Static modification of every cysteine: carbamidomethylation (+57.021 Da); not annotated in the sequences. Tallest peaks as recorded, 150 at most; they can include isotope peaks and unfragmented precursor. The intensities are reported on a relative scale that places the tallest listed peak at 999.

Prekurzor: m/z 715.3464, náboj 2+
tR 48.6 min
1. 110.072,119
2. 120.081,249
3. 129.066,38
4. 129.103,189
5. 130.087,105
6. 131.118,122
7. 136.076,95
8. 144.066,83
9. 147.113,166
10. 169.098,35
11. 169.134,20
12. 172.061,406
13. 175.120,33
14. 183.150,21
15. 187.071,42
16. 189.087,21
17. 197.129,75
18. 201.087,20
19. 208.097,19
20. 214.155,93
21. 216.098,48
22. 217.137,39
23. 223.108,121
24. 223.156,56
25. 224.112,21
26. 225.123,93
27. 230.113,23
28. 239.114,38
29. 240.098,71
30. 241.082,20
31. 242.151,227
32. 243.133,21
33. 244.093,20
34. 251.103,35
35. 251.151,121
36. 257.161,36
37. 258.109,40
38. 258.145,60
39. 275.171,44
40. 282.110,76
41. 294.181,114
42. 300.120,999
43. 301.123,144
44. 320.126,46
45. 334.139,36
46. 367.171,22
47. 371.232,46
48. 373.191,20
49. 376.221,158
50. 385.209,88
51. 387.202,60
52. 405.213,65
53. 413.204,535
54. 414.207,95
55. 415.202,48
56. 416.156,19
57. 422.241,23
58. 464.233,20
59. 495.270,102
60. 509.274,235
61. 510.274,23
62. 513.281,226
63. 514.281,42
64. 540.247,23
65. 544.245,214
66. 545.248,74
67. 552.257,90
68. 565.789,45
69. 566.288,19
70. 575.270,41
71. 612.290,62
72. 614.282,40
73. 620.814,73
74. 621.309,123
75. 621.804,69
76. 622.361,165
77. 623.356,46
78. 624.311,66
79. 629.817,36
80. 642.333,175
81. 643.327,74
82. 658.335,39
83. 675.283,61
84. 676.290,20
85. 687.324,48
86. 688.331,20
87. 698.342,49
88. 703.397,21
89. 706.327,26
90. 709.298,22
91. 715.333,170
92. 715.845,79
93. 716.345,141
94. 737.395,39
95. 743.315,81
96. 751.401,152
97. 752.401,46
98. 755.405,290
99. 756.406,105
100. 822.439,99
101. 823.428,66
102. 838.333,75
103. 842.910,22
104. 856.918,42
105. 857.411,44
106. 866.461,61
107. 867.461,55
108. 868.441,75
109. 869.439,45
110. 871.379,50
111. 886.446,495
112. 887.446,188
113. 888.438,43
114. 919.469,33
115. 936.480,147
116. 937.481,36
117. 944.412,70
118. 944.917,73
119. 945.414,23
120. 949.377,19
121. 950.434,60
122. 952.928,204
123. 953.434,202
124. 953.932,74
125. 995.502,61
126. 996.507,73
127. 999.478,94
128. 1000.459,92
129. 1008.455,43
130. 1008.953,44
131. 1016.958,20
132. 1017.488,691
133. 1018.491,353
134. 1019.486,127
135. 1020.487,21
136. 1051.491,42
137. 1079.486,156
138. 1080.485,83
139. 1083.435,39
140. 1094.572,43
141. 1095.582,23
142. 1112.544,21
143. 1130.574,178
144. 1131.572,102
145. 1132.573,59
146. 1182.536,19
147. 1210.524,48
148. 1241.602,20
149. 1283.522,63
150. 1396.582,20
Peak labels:
110.07	H immonium
129.10	y1-H2O
130.09	y1-NH3
144.07	a1
147.11	y1
172.06	b1
214.16	int QI-CO
225.12	int LE-H2O
230.11	int TQ
239.11	int HT
242.15	int QI
243.13	int LE
257.16	y2-H2O
258.15	y2-NH3
275.17	y2
282.11	b2-H2O
300.12	b2
301.12	b2 isotope
367.17	int HTQ
373.19	int QIM
376.22	y3
385.21	a3
413.20	b3
414.21	b3 isotope
495.27	y4-H2O
513.28	y4
514.28	y4 isotope
544.25	b4
545.25	b4 isotope
565.79	y9++
566.29	y9++ isotope
620.81	y10-H2O++
621.31	y10-NH3++
624.31	y5-H2O
629.82	y10++
675.28	b5
676.29	b5 isotope
737.40	y6-H2O
755.41	y6
756.41	y6 isotope
868.44	y7-H2O
869.44	y7-H2O isotope
886.45	y7
887.45	y7 isotope
999.48	y8-H2O
1000.46	y8-NH3
1017.49	y8
1018.49	y8 isotope
1019.49	y8 2nd isotope
1020.49	y8 3rd isotope
1130.57	y9
1131.57	y9 isotope
1132.57	y9 2nd isotope
1241.60	y10-NH3
Suggested sequence: (ac)-EQIMMLEHTQK (near certain)
Formula: C60H100N16O20S2
Monoisotopic mass: 1428.6741 Da
Share of listed intensity explained: 57%
Protein: Guanylate-binding protein 6 (GBP6, Q6ZN66)
Location: 544-554
Organism: Homo sapiens
Order not shown by the fragments: L6-E7

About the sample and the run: Taxon: Homo sapiens. Proteolysis: trypsin. Fragmentation: HCD.